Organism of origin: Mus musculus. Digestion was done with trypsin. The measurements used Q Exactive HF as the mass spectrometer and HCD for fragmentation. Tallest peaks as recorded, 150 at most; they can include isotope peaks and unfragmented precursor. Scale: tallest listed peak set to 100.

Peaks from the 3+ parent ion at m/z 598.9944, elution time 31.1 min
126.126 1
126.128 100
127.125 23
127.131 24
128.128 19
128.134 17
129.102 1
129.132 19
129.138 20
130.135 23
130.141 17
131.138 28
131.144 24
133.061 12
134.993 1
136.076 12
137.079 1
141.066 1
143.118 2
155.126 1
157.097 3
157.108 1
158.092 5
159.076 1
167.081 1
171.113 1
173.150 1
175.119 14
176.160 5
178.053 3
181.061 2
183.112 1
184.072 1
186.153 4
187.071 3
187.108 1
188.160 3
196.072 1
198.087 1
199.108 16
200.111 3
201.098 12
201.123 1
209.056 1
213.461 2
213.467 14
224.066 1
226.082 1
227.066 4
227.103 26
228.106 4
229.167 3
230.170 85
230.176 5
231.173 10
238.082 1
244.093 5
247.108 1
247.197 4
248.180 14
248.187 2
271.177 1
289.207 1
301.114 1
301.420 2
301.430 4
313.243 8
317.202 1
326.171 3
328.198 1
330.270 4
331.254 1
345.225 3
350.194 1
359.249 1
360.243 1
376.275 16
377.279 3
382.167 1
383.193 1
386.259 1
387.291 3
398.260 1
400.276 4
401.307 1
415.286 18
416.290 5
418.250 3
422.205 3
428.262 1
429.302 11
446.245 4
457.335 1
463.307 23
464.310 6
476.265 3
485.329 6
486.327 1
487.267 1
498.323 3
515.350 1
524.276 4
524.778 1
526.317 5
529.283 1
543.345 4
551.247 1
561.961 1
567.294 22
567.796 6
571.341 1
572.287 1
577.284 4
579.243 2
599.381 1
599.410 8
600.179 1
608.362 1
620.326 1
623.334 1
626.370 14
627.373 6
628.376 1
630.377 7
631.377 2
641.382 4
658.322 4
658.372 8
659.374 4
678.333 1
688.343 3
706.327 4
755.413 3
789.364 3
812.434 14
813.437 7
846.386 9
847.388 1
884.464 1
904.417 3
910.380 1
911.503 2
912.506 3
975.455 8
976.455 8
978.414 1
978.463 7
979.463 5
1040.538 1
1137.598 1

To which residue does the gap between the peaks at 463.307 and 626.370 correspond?
The observed gap, 163.063, agrees with the residue mass of tyrosine (Y), 163.063.

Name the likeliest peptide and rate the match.
  DQGK[+229.1629]PEVGEYSK[+229.1629]: 0.99

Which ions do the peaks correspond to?
126.128 is reporter, 230.170 is intact tag, 131.138 is reporter, 127.131 is reporter, 131.144 is reporter, 463.307 is y2, 127.125 is reporter, 130.135 is reporter, 129.138 is reporter, 129.132 is reporter, 128.128 is reporter, 130.141 is reporter, 128.134 is reporter, 376.275 is y1, 812.434 is y5, 626.370 is y3, 136.076 is immonium Y, 231.173 is intact tag 13C, 658.372 is b4, 630.377 is a4, 813.437 is y5 13C, 464.310 is y2 13C, 627.373 is y3 13C, 244.093 is b2, 227.066 is b2-NH3, 658.322 is b10-NH3 2+, 543.345 is int. QGK[+229.1629], 641.382 is int. GK[+229.1629]PE, 659.374 is b4 13C, 326.171 is int. PEV, 377.279 is y1 13C, 631.377 is a4 13C, 911.503 is y6, 359.249 is y1-NH3, 226.082 is b2-H2O, 884.464 is b6, 126.126 is reporter, 383.193 is int. PEVG, 1137.598 is y8, 301.114 is b3, 137.079 is immonium Y 13C, 608.362 is y3-H2O, 628.376 is y3 13C2

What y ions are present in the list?
y1, y2, y3, y5, y6 and y8.

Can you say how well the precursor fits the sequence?
Expected m/z 598.9928; deviation +2.7 ppm.